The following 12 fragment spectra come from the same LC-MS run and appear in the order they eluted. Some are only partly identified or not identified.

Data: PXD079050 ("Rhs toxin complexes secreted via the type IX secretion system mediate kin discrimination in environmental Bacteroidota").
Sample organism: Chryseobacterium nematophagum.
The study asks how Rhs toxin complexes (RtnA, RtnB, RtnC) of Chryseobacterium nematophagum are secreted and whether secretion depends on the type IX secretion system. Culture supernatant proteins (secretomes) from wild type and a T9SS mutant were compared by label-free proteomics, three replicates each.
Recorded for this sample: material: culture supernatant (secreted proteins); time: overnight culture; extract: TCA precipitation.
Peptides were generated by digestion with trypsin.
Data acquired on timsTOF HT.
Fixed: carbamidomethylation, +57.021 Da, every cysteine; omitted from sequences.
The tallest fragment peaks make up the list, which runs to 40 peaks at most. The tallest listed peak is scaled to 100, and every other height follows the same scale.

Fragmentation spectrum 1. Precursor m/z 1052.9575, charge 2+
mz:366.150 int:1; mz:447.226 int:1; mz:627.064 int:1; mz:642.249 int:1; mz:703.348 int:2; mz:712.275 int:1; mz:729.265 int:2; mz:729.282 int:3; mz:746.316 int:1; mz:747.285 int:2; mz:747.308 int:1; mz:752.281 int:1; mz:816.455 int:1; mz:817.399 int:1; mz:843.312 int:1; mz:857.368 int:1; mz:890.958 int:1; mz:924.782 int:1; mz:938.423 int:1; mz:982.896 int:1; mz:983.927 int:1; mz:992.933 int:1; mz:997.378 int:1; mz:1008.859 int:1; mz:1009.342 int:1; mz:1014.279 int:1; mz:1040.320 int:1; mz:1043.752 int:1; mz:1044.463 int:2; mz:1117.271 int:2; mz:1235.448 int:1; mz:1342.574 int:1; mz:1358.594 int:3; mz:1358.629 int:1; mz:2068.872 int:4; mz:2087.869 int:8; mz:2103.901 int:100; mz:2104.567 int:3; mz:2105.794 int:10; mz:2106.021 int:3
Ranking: {"NN[Deamidated]TSNSQPQ[Deamidated]NNSNQQQSGR": 0.10, "NNTSN[Deamidated]SQPQ[Deamidated]NNSNQQQSGR": 0.10, "NNTSNSQ[Deamidated]PQ[Deamidated]NNSNQQQSGR": 0.05, "N[Deamidated]NTSNSQPQ[Deamidated]NNSNQQQSGR": 0.05}
Localization is not certain.
Annotation for the leading candidate: 447.23 y4, 703.35 y6, 729.28 b7-H2O, 747.29 b7, 817.40 y7, 938.42 y17^2, 1358.59 y12

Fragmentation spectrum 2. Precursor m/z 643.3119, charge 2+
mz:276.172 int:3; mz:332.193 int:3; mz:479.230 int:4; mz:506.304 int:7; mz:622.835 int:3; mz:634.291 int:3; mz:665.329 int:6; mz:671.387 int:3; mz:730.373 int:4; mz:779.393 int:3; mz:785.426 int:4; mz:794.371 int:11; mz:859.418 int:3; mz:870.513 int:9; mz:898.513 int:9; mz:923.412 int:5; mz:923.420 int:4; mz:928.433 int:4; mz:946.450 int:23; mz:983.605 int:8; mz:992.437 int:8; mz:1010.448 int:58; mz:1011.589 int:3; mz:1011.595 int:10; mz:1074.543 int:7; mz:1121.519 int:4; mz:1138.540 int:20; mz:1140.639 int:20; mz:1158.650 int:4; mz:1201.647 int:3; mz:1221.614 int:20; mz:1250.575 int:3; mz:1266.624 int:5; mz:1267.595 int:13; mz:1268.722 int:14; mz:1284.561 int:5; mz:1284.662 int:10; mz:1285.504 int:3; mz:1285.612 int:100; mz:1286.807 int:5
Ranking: {"FKSEQ[Deamidated]SVM[Oxidation]GQK": 0.99}
Modifications: deamidation on Q5 and oxidation on M8
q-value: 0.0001
Residues the ladder does not order: S6-V7, G9-K11
Annotation: 276.17 b2, 332.19 y3, 479.23 y4, 665.33 y6, 730.37 y7-CH4SO, 794.37 y7, 859.42 y8-CH4SO, 923.41 y8, 946.45 y9-CH4SO, 992.44 y9-H2O, 1010.45 y9, 1074.54 y10-CH4SO, 1121.52 y10-NH3, 1138.54 y10, 1285.61 precursor

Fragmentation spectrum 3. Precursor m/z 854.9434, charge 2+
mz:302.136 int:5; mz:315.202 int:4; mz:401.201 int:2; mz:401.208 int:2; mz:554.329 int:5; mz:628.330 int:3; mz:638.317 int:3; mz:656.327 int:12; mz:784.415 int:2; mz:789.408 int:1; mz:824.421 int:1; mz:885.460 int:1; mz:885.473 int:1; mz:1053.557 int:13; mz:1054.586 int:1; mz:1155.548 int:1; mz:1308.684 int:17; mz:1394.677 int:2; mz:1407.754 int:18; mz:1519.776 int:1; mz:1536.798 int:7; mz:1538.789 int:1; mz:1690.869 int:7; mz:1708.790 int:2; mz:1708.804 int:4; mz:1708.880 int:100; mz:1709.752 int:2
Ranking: {"TAEVAT[Dehydrated]TPATTEPAAPAK": 0.20, "TAEVATT[Dehydrated]PATTEPAAPAK": 0.20}
Localization is not certain.
Annotation for the leading candidate: 302.14 b3, 315.20 y3, 401.20 b4, 554.33 y6, 628.33 a7, 638.32 b7-H2O, 656.33 b7, 784.42 y8, 824.42 b9, 885.47 y9, 1053.56 y11, 1155.55 b12, 1308.68 y14, 1394.68 b15, 1407.75 y15, 1519.78 y16-NH3, 1536.80 y16, 1708.88 precursor

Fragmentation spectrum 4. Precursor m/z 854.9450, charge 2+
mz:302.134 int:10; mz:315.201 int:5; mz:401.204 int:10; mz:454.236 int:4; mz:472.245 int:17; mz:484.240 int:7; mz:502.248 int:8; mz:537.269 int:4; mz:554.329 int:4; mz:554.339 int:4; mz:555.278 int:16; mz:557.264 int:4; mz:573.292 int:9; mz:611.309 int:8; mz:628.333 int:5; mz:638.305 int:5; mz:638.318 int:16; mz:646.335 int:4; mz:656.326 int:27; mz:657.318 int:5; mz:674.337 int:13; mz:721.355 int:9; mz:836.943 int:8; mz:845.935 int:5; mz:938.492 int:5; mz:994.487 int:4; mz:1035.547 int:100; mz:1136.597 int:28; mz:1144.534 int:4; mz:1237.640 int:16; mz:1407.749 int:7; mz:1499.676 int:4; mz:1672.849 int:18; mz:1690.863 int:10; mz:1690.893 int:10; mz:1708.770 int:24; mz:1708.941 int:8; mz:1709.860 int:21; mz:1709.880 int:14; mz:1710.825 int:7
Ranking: {"TAEVATTPATT[Dehydrated]EPAAPAK": 0.15, "TAEVATTPAT[Dehydrated]TEPAAPAK": 0.15, "TAEVATTPATTE[Dehydrated]PAAPAK": 0.05}
Localization is not certain.
Annotation for the leading candidate: 302.13 b3, 315.20 y3, 401.20 b4, 454.24 b5-H2O, 472.25 b5, 554.33 y6, 555.28 b6-H2O, 573.29 b6, 646.34 y14-NH3^2, 656.33 b7-H2O, 674.34 b7, 845.94 precursor-H2O^2, 938.49 y10, 1035.55 y11, 1136.60 y12, 1237.64 y13, 1407.75 y15

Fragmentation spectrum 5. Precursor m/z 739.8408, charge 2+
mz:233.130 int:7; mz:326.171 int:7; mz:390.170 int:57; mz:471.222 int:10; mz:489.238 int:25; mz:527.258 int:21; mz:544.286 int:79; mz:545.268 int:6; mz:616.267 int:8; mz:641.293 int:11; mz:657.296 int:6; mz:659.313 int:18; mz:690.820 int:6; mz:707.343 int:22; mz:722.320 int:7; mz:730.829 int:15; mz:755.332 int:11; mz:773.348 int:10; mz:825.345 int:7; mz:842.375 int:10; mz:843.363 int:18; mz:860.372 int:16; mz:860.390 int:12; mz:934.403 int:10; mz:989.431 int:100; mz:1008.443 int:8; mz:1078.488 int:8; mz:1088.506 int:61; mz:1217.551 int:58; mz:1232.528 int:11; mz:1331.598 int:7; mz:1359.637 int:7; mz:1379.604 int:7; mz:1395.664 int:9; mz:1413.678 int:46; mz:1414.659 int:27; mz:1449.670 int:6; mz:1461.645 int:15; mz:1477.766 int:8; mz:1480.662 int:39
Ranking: unassigned

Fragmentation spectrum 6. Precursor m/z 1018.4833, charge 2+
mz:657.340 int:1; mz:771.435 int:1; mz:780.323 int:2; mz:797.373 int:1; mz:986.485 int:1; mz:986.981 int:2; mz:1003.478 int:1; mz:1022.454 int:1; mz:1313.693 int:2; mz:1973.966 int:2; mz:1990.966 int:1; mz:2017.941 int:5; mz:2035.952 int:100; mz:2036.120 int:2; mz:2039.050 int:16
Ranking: {"EAELSKLNEEINQM[Oxidation]Q[Deamidated]DK": 0.30, "EAELSKLNEEINQ[Deamidated]M[Oxidation]QDK": 0.30, "EAELSKLNEEIN[Deamidated]QM[Oxidation]QDK": 0.25}
Localization is not certain.
Annotation for the leading candidate: 771.44 b7, 780.32 y6, 797.37 y13^2, 986.49 precursor-CH4SO^2, 986.98 precursor-CH4SO^2 isotope, 1022.45 y8, 2035.95 precursor

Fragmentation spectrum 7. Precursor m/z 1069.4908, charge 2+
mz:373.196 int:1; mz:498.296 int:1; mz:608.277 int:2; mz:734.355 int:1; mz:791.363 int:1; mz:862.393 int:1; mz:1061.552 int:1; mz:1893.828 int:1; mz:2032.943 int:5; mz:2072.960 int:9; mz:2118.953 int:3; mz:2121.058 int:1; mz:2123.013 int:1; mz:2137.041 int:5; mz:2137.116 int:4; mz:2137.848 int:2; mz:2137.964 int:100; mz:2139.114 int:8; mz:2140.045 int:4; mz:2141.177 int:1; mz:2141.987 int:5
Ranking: {"MIQVFDGEKGYFDQ[Deamidated]M[Oxidation]GQK": 0.40, "MIQVFDGEKGYFDQM[Oxidation]GQ[Deamidated]K": 0.35, "MIQVFDGEKGYFDQM[Oxidation]GQK isolated at M+1": 0.05}
Annotation for the leading candidate: 373.20 b3, 608.28 y5, 734.36 b6, 791.36 b7, 1893.83 y16, 2137.96 precursor

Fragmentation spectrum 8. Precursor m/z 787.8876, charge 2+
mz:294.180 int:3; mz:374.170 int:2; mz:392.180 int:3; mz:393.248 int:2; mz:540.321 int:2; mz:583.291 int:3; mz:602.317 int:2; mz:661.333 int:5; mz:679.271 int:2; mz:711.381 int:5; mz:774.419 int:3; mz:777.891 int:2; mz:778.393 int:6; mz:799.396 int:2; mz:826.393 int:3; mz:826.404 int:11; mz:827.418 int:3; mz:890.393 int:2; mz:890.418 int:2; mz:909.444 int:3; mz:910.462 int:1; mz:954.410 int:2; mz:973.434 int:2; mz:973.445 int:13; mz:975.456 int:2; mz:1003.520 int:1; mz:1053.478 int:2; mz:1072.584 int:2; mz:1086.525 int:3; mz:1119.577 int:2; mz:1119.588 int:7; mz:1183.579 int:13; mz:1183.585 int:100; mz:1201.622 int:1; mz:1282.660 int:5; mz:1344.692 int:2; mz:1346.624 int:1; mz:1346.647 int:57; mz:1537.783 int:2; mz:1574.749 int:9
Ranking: {"EVYPIM[Oxidation]N[Deamidated]GNFVFK": 0.99}
Modifications: oxidation on M6 and deamidation on N7
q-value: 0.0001
Residues the ladder does not order: E1-V2, G8-N9, F12-K13
Annotation: 294.18 y2, 374.17 b3-H2O, 392.18 b3, 393.25 y3, 540.32 y4, 602.32 b5, 711.38 y6, 826.40 y7, 909.44 y8-CH4SO, 973.45 y8, 1086.53 y9, 1119.58 y10-CH4SO, 1183.58 y10, 1346.65 y11, 1574.75 precursor

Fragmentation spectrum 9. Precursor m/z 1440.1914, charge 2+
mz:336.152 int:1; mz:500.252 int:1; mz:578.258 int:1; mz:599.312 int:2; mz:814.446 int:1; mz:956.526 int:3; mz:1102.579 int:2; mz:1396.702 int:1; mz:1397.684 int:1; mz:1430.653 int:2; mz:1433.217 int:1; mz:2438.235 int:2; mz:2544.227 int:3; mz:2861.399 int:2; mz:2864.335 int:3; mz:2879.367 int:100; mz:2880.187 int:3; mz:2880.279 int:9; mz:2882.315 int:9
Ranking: {"AGKNEVFPIPLDAMNQSN[Deamidated]GAFVQNPGY": 0.35, "AGKNEVFPIPLDAMNQ[Deamidated]SNGAFVQNPGY": 0.10, "AGKNEVFPIPLDAMN[Deamidated]QSNGAFVQNPGY": 0.05}
Localization is not certain.
Annotation for the leading candidate: 336.15 y3, 500.25 b5, 578.26 y5, 599.31 b6, 956.53 b9, 2544.23 b24, 2879.37 precursor

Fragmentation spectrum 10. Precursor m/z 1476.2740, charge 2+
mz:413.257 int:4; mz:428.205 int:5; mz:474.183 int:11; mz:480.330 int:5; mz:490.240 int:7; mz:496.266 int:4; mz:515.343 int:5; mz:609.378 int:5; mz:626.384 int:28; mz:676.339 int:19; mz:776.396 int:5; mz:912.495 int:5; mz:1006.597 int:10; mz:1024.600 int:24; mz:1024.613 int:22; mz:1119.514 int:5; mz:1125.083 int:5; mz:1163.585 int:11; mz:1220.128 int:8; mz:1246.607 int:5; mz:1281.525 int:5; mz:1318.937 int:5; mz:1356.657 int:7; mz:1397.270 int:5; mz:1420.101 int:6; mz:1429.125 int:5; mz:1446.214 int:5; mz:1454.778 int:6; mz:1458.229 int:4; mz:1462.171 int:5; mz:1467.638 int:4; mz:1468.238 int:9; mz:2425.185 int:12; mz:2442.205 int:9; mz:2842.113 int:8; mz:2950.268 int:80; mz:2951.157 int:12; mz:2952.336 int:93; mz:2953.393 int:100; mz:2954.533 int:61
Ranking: {"LQTLAVPTSIPGVDPSDIVSN[Deamidated]AVSVNSNR": 0.40}
Annotation: 490.24 y4, 626.38 b6, 676.34 y6, 1006.60 b10-H2O, 1024.60 b10, 1163.59 y23^2, 2425.19 y24

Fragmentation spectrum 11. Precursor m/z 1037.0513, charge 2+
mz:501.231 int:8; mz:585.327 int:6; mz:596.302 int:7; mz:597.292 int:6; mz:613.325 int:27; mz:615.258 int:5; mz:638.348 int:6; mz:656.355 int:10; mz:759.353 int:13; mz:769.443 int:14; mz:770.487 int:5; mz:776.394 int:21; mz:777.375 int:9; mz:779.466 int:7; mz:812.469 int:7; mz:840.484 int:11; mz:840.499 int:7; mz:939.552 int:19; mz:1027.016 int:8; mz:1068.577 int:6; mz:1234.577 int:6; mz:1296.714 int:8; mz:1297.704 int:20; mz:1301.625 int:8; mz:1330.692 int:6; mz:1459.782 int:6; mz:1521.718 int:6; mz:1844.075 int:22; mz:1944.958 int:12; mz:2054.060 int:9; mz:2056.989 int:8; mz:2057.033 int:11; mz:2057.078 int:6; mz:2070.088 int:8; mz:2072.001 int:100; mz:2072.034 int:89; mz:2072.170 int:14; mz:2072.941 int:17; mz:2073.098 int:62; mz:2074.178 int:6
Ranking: {"NSGIQ[Deamidated]IYPNPVSDILNVTK": 0.30, "N[Deamidated]SGIQIYPNPVSDILNVTK": 0.15}
Localization is not certain.
Annotation for the leading candidate: 501.23 b5, 596.30 b6-H2O, 597.29 b6-NH3, 759.35 b7-H2O, 777.38 b7, 1068.58 y10-NH3, 1296.71 y12, 1459.78 y13, 2073.10 precursor

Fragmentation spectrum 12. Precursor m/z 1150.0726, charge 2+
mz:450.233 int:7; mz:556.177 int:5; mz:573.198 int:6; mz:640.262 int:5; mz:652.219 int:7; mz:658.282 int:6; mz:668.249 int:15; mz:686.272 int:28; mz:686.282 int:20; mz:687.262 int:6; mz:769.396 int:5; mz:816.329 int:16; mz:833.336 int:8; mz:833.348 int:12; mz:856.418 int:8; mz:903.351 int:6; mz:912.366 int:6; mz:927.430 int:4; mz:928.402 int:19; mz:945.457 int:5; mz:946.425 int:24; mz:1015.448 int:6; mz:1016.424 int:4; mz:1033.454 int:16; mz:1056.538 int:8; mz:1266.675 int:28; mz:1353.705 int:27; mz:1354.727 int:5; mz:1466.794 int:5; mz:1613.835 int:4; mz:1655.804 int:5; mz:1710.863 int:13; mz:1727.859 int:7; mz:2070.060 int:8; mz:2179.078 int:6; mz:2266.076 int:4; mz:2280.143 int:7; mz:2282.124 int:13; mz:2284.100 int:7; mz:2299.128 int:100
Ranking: {"NN[Deamidated]NDNIFLSPLSISTAFAMTK": 0.35, "N[Deamidated]NNDNIFLSPLSISTAFAMTK": 0.30, "NNNDN[Deamidated]IFLSPLSISTAFAMTK": 0.15, "NNN[Deamidated]DNIFLSPLSISTAFAMTK": 0.15}
Localization is not certain.
Annotation for the leading candidate: 450.23 y4, 573.20 b5, 658.28 a6, 686.27 b6, 769.40 y7, 816.33 b7-NH3, 833.35 b7, 856.42 y8, 928.40 b8-H2O, 946.43 b8, 1015.45 b9-H2O, 1016.42 b9-NH3, 1033.45 b9, 1056.54 y10, 1266.68 y12, 1353.71 y13, 1466.79 y14, 1613.84 y15, 2070.06 y19, 2299.13 precursor